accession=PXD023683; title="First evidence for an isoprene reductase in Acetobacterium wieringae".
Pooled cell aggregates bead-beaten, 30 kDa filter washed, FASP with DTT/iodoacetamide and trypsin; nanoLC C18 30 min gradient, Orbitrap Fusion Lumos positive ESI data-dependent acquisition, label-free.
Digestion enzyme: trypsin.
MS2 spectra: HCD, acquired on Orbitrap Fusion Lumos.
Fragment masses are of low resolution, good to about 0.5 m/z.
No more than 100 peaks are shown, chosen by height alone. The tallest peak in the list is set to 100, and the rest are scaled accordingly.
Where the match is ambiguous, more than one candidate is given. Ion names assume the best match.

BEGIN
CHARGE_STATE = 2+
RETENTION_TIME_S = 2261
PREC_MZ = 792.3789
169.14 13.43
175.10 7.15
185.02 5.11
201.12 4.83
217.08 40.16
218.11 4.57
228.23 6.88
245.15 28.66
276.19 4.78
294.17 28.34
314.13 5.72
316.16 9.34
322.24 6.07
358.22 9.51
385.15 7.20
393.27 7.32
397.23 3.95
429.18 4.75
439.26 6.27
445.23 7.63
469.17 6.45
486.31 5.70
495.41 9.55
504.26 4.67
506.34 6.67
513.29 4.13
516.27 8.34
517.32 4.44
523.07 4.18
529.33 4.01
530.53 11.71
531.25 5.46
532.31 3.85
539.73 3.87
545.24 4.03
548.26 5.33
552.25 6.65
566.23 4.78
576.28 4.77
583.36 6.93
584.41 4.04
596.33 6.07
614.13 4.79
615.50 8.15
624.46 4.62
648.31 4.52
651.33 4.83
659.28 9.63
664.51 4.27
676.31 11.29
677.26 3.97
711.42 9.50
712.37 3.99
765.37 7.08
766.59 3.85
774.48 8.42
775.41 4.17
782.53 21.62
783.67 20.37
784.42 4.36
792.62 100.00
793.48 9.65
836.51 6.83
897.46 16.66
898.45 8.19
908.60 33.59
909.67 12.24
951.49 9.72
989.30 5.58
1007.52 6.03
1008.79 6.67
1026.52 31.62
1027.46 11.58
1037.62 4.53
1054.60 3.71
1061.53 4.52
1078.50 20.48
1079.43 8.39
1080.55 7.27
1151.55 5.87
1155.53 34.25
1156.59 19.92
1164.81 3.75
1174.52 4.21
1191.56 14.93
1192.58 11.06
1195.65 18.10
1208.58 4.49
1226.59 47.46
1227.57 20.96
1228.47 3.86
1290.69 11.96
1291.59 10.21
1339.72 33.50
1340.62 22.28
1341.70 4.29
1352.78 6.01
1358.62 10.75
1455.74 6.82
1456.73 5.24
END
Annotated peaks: 175.10 (y1 +R), 322.24 (y2 +F), 469.17 (y3 +F), 583.36 (y4 +N), 711.42 (y5 +Q), 782.53 (y6 +A), 897.46 (y7 +D), 1026.52 (y8 +E), 1155.53 (y9 +E), 1226.59 (y10 +A), 1339.72 (y11 +L), 245.15 (b2 +IM), 358.22 (b3 +L), 429.18 (b4 +A), 765.37 (y6-NH3), 1208.58 (y10-H2O), 217.08 (a2), 712.37 (y5 isotope), 898.45 (y7 isotope), 1027.46 (y8 isotope), 1156.59 (y9 isotope), 1227.57 (y10 isotope), 1340.62 (y11 isotope)
Match: IMLAEEDAQNFFR
Estimated confidence: secure, 99%
Other contenders: none
Modifications: none
Formula: C70H106N18O22S
Calculated mass: 1582.7450 Da
Error: -1.1 ppm